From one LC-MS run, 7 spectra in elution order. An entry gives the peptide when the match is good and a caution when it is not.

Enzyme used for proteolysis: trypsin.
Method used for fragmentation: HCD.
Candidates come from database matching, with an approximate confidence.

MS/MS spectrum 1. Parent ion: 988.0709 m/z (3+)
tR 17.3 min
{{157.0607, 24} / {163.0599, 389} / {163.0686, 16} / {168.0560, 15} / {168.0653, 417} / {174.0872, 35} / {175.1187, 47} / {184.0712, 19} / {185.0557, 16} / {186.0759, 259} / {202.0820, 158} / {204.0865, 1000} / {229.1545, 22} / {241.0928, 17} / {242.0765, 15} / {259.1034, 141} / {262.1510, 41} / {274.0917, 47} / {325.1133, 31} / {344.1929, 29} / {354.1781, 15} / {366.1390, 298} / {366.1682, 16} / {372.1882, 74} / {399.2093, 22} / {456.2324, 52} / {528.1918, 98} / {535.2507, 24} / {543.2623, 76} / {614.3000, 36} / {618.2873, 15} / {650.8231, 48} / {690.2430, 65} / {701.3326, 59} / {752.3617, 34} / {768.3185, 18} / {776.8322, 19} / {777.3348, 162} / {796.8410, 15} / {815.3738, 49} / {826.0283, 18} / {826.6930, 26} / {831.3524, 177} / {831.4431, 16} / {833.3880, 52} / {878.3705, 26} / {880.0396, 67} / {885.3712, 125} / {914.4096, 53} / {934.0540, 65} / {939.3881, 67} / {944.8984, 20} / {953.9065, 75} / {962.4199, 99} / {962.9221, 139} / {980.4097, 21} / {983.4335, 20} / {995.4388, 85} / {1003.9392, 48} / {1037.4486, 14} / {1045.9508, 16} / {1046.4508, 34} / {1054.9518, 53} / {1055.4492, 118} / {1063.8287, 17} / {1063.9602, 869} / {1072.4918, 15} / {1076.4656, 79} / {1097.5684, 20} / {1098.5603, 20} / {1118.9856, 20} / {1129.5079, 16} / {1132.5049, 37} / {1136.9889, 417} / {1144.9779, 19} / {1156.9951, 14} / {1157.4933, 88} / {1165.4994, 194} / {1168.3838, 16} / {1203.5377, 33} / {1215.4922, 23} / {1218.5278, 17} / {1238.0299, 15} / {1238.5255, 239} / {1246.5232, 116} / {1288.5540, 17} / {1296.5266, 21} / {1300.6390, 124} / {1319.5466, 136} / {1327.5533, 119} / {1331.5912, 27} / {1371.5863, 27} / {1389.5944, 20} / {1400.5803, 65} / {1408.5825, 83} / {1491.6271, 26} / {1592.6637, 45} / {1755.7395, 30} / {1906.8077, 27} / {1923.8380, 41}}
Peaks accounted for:
mz,ion
175.12,y1
262.15,y2
399.21,y3
456.23,y4
543.26,y5
614.30,y6
701.33,y7
815.37,y8
1288.55,y12
1389.59,y13
776.83,y14(2+)
202.08,b2
259.10,b3
372.19,b4
535.25,b5
983.43,y10-NH3
1371.59,y13-H2O
768.32,y14-NH3(2+)
184.07,b2-H2O
185.06,b2-NH3
241.09,b3-H2O
242.08,b3-NH3
354.18,b4-H2O
618.29,b6-H2O
174.09,a2
344.19,a4
168.07,HexNAc-2H2O
186.08,HexNAc-H2O
204.09,HexNAc
366.14,HexHexNAc
528.19,Hex2HexNAc
777.33,Y2(3+)
826.03,Y2+Fuc(3+)
831.35,Y3(3+)
885.37,Y4(3+)
939.39,Y5(3+)
962.42,Y0(2+)
1063.96,Y1(2+)
1136.99,Y1+Fuc(2+)
1165.50,Y2(2+)
1238.53,Y2+Fuc(2+)
1246.52,Y3(2+)
1327.55,Y4(2+)
1408.58,Y5(2+)
1923.84,Y0
962.92,Y0(2+) 13C
Ranked matches: {"NSGLYTC[Carbamidomethyl]QANNSASGHSR, glycosylated (about 1038 Da of glycan, composition uncertain)": 0.90}
Measured neutral mass: 2961.191 Da

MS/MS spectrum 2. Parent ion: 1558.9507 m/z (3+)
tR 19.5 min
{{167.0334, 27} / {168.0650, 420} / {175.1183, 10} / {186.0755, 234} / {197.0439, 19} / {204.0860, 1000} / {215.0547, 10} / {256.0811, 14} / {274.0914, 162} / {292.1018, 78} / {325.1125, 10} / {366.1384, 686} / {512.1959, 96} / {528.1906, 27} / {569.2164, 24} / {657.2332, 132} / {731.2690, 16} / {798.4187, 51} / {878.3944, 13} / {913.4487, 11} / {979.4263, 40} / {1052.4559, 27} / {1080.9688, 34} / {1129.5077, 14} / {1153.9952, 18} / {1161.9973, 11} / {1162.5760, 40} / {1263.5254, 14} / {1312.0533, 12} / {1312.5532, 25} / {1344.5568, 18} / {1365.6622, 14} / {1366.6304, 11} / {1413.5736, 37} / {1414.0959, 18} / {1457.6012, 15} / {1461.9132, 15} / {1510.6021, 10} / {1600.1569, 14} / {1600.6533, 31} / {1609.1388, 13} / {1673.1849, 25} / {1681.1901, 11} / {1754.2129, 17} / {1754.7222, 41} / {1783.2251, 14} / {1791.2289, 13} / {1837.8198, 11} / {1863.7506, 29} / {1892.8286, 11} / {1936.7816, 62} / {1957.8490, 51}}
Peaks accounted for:
mz,ion
175.12,y1
798.42,y7
913.45,y8
1129.51,y10
168.07,HexNAc-2H2O
186.08,HexNAc-H2O
204.09,HexNAc
274.09,NeuAc-H2O
292.10,NeuAc
366.14,HexHexNAc
512.20,HexHexNAcFuc
528.19,Hex2HexNAc
657.23,HexHexNAcNeuAc
979.43,Y1(2+)
1052.46,Y1+Fuc(2+)
1080.97,Y2(2+)
1154.00,Y2+Fuc(2+)
1162.00,Y3(2+)
1957.85,Y1
Ranked matches: {"GYYN[Glycan:HexNAc6Hex6Fuc1NeuAc2]QSEDGSHTLQR at M+1": 0.90}
Mods: an N-glycan of composition HexNAc6Hex6Fuc1NeuAc2 on N4
Calculated monoisotopic mass: 4672.8075 Da
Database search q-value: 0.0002
Measured neutral mass: 4673.830 Da (M+1 peak)

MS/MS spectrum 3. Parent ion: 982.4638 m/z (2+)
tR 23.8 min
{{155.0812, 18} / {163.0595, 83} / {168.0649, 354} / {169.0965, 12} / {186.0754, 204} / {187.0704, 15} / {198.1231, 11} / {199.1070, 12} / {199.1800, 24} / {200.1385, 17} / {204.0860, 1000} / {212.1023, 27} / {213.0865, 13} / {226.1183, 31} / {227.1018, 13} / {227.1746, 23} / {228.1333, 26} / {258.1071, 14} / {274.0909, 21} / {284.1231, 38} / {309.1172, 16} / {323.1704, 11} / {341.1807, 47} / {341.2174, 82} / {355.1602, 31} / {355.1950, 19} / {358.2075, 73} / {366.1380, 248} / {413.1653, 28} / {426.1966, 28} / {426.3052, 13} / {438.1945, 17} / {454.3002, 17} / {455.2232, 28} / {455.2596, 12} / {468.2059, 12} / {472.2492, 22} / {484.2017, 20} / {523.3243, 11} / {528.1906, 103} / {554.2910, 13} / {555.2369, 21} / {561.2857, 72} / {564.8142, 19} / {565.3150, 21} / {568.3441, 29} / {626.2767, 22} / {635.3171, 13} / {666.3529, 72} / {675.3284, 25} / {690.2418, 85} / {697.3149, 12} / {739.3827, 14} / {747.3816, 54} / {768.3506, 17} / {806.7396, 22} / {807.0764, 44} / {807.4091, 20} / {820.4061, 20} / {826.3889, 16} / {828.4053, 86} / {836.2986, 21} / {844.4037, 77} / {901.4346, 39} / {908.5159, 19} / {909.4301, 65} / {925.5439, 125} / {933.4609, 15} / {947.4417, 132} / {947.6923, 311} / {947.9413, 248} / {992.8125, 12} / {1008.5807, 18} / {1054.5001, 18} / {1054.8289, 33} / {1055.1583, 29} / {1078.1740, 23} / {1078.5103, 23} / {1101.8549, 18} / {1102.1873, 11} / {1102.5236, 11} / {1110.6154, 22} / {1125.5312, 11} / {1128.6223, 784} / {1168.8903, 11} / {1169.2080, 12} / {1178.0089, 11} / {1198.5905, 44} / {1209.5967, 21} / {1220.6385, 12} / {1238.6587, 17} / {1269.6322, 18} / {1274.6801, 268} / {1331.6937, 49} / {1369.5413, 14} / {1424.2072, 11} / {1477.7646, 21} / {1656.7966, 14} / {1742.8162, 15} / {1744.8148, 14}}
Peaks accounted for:
mz,ion
358.21,y3
472.25,y4
227.17,b2
341.22,b3
454.30,b4
568.34,b5
341.18,y3-NH3
455.22,y4-NH3
199.18,a2
426.31,a4
168.06,HexNAc-2H2O
186.08,HexNAc-H2O
204.09,HexNAc
366.14,HexHexNAc
528.19,Hex2HexNAc
564.81,Y1(2+)
666.35,Y2(2+)
739.38,Y2+Fuc(2+)
747.38,Y3(2+)
828.41,Y4(2+)
909.43,Y5(2+)
925.54,Y0
1128.62,Y1
1274.68,Y1+Fuc
1331.69,Y2
1477.76,Y2+Fuc
200.14,int. LN-CO
212.10,int. NP
228.13,int. LN
455.26,int. LNIN
565.32,Y1(2+) 13C
Ranked matches: {"LLNINPN[Glycan:HexNAc2Hex3Fuc1]K": 0.90}
Mods: an N-glycan of composition HexNAc2Hex3Fuc1 on N7
Calculated monoisotopic mass: 1962.9144 Da
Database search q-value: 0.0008
Measured neutral mass: 1962.913 Da

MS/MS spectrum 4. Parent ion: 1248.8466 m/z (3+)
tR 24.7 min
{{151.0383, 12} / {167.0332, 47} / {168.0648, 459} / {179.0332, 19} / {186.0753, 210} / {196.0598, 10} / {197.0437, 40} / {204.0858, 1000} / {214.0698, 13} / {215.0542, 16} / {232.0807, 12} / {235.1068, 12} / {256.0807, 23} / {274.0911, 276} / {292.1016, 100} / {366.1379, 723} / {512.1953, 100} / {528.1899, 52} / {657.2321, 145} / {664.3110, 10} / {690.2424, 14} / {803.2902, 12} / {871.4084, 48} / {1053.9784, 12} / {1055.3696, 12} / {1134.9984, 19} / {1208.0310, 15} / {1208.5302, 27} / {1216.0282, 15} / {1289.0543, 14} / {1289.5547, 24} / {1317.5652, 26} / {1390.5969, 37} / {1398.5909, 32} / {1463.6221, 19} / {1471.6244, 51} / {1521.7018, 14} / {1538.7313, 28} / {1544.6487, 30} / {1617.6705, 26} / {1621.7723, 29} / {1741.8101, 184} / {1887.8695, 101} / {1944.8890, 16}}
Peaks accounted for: none made
Ranked matches: unknown
Measured neutral mass: 3743.518 Da

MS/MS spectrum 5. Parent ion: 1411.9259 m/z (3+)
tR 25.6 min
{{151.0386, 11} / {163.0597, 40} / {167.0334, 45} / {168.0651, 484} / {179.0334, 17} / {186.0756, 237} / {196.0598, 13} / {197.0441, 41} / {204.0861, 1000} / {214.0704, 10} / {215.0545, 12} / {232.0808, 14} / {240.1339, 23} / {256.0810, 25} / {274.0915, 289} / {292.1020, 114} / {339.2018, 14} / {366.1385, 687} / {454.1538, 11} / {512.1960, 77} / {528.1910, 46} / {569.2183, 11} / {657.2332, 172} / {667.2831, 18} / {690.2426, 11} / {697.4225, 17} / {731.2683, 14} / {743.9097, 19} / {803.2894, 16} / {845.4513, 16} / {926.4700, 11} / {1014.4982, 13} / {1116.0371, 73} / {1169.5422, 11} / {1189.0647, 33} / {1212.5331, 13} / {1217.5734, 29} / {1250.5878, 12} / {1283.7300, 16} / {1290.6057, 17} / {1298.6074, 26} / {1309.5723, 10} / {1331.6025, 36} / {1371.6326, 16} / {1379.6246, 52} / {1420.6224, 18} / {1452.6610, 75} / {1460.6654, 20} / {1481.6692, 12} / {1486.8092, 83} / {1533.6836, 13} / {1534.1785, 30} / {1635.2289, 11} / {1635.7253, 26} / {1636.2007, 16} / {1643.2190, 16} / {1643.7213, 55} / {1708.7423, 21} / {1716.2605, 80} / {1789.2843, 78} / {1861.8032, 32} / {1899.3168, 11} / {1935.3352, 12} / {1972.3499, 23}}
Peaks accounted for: none made
Ranked matches: unidentified
Measured neutral mass: 4232.756 Da

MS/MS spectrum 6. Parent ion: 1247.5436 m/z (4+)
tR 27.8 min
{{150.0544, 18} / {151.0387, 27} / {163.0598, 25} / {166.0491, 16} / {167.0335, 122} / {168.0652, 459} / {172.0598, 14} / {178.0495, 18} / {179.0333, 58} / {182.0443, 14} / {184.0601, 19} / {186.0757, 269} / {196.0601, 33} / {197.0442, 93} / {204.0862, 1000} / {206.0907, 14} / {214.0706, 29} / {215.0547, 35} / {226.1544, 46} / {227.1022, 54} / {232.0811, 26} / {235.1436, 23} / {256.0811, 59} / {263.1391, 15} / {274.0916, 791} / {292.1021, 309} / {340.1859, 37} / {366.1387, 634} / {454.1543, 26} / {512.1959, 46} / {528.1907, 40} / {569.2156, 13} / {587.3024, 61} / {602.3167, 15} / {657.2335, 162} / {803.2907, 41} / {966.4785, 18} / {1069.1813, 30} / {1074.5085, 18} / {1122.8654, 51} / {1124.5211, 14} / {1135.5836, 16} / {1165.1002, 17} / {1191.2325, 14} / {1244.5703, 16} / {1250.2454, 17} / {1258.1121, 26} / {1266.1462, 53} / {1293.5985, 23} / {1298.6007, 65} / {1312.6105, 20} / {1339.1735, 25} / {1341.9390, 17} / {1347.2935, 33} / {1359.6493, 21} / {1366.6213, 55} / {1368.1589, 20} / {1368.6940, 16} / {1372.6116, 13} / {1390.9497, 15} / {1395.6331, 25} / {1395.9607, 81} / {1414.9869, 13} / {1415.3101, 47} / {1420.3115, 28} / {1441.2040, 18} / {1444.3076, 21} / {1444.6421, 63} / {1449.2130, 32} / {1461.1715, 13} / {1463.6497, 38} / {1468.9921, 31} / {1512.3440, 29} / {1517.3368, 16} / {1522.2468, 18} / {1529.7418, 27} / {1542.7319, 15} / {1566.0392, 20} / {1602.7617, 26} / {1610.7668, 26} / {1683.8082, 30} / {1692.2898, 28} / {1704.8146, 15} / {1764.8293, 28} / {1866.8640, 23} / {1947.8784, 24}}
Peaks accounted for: none made
Ranked matches: no confident match
Measured neutral mass: 4986.145 Da

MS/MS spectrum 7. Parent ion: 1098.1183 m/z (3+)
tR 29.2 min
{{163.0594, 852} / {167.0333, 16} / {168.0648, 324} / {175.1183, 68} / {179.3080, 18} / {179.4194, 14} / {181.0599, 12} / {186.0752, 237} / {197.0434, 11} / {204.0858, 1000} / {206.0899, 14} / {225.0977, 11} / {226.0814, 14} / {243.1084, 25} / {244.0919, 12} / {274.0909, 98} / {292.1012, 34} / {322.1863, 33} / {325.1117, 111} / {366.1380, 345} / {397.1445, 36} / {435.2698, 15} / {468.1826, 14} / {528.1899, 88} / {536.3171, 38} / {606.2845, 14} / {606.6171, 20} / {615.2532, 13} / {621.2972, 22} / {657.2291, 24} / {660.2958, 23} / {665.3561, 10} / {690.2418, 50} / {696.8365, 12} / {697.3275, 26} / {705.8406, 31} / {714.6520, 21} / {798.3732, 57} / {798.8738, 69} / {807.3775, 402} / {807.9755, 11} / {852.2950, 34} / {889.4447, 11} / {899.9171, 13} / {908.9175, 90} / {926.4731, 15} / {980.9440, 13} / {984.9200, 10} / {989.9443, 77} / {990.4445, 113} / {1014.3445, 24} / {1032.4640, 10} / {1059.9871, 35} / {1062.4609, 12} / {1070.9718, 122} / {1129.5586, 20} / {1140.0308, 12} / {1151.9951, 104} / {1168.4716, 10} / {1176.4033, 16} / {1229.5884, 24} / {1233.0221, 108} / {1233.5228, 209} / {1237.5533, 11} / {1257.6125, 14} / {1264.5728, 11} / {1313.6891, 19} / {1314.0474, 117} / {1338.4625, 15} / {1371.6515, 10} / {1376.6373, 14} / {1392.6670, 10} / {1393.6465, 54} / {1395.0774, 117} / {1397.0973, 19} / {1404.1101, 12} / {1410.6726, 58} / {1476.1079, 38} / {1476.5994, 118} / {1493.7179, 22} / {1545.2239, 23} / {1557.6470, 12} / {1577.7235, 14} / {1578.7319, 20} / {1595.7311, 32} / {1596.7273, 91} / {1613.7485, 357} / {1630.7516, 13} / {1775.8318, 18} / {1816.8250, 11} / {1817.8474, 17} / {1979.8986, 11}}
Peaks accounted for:
mz,ion
175.12,y1
322.19,y2
435.27,y3
536.32,y4
665.36,y5
926.47,y7
243.11,b2
225.10,b2-H2O
226.08,b2-NH3
397.14,b4-NH3
468.18,b5-NH3
615.25,b6-NH3
168.06,HexNAc-2H2O
186.08,HexNAc-H2O
204.09,HexNAc
274.09,NeuAc-H2O
292.10,NeuAc
366.14,HexHexNAc
528.19,Hex2HexNAc
606.28,Y2(3+)
657.23,HexHexNAcNeuAc
660.30,Y3(3+)
705.84,Y0(2+)
807.38,Y1(2+)
908.92,Y2(2+)
989.94,Y3(2+)
1070.97,Y4(2+)
1152.00,Y5(2+)
1410.67,Y0
1613.75,Y1
1816.83,Y2
244.09,int. NE
606.62,Y2(3+) 13C
990.44,Y3(2+) 13C
Ranked matches: {"QNNGAFNETLFR, glycosylated (about 1882 Da of glycan, composition uncertain)": 0.90}
Measured neutral mass: 3291.333 Da